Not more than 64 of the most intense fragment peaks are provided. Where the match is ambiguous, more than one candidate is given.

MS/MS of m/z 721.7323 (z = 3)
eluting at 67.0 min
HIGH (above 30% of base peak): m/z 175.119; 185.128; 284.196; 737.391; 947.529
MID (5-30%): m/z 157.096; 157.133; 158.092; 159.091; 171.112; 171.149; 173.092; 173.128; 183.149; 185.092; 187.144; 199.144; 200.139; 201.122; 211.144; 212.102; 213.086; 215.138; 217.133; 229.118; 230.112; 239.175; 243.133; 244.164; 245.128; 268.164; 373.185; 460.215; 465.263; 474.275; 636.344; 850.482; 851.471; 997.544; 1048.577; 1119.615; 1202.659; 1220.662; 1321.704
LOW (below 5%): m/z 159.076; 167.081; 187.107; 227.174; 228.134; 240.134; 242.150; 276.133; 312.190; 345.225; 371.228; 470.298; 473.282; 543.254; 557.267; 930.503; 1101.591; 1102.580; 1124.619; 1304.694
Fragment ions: internal-SP-CO (157.10); a2 (157.13); y1-NH3 (158.09); internal-SP-H2O (167.08); internal-AV (171.11); internal-VV-CO (171.15); internal-TA (173.09); y1 (175.12); internal-PL-CO (183.15); internal-SP (185.09); b2 (185.13); internal-VS (187.11); internal-LT-CO (187.14); internal-VV (199.14); internal-PL (211.14); internal-QT-H2O (212.10); internal-LT (215.14); internal-PF-CO (217.13); internal-QT (230.11); internal-PF (245.13); internal-FQ (276.13); b3 (284.20); internal-TPL (312.19); y3 (345.23); internal-PFQ (373.19); internal-SPFQ (460.22); y8-H2O++ (465.26); b5 (470.30); y4 (473.28); y5 (636.34); y6 (737.39); y7 (850.48); y8-NH3 (930.50); y8 (947.53); y9 (1048.58); y10-H2O (1101.59); y10-NH3 (1102.58); y10 (1119.62); y11-H2O (1202.66); y11 (1220.66); y12-NH3 (1304.69); y12 (1321.70)
Hits: {"LAVVSPFQTTATPLTYQGLR": "99%"}
PTMs: none; Formula: C99H159N25O29; Monoisotopic mass: 2162.1736 Da; Matched intensity: 79%; Backbone bonds with an ion: 14 of 19; Protein match: AMP-dependent synthetase/ligase domain-containing protein (PTTT1_LOCUS19105, A0A8J9S5J4); Protein's organism: Phaeodactylum tricornutum; Observed mass: 2162.175 Da; Stretches of unproven order: L1-A2, V4-S5, P6-Q8, G18-L19

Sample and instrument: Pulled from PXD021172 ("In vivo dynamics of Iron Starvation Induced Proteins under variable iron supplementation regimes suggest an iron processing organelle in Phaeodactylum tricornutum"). Taxonomy: Phaeodactylum tricornutum. Recorded for this sample: material: cells. Proteins were subjected to digestion with trypsin. MS/MS acquired on Q Exactive Plus.